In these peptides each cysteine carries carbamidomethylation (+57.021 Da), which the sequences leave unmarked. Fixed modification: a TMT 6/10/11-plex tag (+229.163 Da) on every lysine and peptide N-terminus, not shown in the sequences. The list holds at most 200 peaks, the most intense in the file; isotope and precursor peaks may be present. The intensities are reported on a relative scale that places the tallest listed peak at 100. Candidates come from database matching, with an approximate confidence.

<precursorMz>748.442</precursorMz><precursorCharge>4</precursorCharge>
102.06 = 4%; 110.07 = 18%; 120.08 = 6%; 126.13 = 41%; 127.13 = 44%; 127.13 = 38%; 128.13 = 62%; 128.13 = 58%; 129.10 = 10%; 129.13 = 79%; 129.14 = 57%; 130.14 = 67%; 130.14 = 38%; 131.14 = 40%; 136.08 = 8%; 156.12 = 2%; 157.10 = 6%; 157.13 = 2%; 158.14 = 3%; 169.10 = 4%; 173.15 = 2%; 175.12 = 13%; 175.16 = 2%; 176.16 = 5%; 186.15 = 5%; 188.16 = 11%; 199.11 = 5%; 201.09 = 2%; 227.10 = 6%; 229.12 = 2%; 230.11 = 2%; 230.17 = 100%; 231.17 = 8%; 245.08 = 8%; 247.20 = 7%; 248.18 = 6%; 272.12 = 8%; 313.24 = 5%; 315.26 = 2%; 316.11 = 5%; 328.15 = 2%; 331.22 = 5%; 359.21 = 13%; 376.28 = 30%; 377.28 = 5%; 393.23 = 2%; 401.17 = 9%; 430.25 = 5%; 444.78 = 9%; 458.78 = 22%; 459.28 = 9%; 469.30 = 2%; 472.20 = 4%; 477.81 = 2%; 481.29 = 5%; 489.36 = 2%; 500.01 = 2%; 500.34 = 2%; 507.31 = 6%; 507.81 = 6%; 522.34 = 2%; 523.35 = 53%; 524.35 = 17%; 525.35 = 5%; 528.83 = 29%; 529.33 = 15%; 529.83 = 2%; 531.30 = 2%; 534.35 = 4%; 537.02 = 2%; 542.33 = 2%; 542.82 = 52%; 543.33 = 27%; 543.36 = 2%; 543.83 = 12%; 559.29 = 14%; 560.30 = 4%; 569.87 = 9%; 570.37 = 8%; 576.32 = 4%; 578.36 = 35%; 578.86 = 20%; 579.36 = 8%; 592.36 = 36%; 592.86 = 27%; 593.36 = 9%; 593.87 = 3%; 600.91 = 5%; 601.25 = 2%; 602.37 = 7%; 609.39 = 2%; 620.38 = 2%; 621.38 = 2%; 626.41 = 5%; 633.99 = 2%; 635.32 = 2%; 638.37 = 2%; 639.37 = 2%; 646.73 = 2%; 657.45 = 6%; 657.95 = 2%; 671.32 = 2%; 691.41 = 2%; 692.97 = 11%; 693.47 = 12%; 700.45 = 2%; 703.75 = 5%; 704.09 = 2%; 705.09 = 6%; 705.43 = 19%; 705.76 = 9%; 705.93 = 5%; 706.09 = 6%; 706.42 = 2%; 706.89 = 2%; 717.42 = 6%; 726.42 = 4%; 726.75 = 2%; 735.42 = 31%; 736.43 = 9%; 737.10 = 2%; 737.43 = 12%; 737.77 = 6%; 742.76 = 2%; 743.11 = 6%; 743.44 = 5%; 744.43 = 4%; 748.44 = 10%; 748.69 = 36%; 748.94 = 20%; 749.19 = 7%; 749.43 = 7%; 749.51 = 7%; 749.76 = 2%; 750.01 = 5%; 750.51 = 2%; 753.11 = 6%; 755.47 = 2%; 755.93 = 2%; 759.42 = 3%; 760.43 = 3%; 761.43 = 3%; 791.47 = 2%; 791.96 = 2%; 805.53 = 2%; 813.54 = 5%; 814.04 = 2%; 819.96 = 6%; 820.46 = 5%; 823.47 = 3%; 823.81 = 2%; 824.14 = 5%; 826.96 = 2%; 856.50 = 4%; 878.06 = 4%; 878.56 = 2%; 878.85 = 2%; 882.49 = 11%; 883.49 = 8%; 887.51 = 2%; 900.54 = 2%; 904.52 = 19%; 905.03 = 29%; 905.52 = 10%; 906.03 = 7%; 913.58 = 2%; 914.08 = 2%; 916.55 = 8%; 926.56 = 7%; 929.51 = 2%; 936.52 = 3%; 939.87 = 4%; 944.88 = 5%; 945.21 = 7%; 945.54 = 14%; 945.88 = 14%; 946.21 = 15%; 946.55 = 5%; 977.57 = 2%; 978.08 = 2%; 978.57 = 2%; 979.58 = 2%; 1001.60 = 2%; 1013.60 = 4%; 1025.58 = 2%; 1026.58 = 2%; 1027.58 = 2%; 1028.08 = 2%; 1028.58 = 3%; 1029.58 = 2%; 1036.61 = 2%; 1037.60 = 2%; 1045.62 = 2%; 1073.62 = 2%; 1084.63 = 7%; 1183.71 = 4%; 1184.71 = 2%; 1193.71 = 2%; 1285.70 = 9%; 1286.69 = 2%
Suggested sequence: EAEKPAVPETAGIKFPDFK
Assignment confidence: 99%
Formula: C128[13C]16H228N26[15N]4O37
Monoisotopic mass: 2989.7300 Da
Matched intensity: 65%
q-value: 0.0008
Protein: DNA methyltransferase 1-associated protein 1 (Dmap1, Q9JI44)
Observed mass: 2989.739 Da
Order not shown by the fragments: P8-E9
Peak identities:
- 102.06: E immonium
- 120.08: F immonium
- 126.13: reporter ion
- 127.13: reporter ion
- 127.13: reporter ion
- 128.13: reporter ion
- 128.13: reporter ion
- 129.13: reporter ion
- 129.14: reporter ion
- 130.14: reporter ion
- 130.14: reporter ion
- 131.14: reporter ion
- 169.10: int. PA
- 199.11: int. PE-CO
- 201.09: int. AE
- 227.10: int. PE
- 230.11: int. TAG
- 230.17: tag ion
- 231.17: tag ion M+1
- 328.15: int. PET
- 331.22: a(1)+
- 359.21: b(1)+
- 376.28: y(1)+
- 377.28: y(1)+ M+1
- 430.25: b(2)+
- 458.78: b(4)++
- 459.28: b(4)++ M+1
- 507.31: b(5)++
- 507.81: b(5)++ M+1
- 523.35: y(2)+
- 524.35: y(2)+ M+1
- 525.35: y(2)+ M+2
- 531.30: a(3)+
- 542.82: b(6)++
- 543.33: b(6)++ M+1
- 543.83: b(6)++ M+2
- 559.29: b(3)+
- 560.30: b(3)+ M+1
- 592.36: b(7)++
- 592.86: b(7)++ M+1
- 593.36: b(7)++ M+2
- 593.87: b(7)++ M+3
- 620.38: y(6)++
- 638.37: y(3)+
- 703.75: b(14)+++
- 704.09: b(14)+++ M+1
- 705.43: y(8)++
- 705.93: y(8)++ M+1
- 717.42: y(4)-H2O+
- 735.42: y(4)+
- 736.43: y(4)+ M+1
- 748.44: precursor++++
- 755.93: b(10)++
- 791.47: y(10)++
- 819.96: b(12)++
- 820.46: b(12)++ M+1
- 823.47: b(17)+++
- 823.81: b(17)+++ M+1
- 824.14: b(17)+++ M+2
- 882.49: y(5)+
- 883.49: y(5)+ M+1
- 904.52: y(12)++
- 905.03: y(12)++ M+1
- 905.52: y(12)++ M+2
- 906.03: y(12)++ M+3
- 916.55: b(4)+
- 945.54: y(13)-NH3++
- 1013.60: b(5)+
- 1084.63: b(6)+
- 1183.71: b(7)+
- 1184.71: b(7)+ M+1

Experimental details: Sample species: Mus musculus. Sample conditions: strain: C57BL/6 background; material: tibialis anterior muscle; health: mixed: healthy and Duchenne muscular dystrophy models; time: 16 weeks of age; multiplexed genotypes: wild type, mdx, mdx52 (3 mice each); fraction: IEF fraction 71. Proteolysis: trypsin. Spectra were recorded on Q Exactive using HCD fragmentation.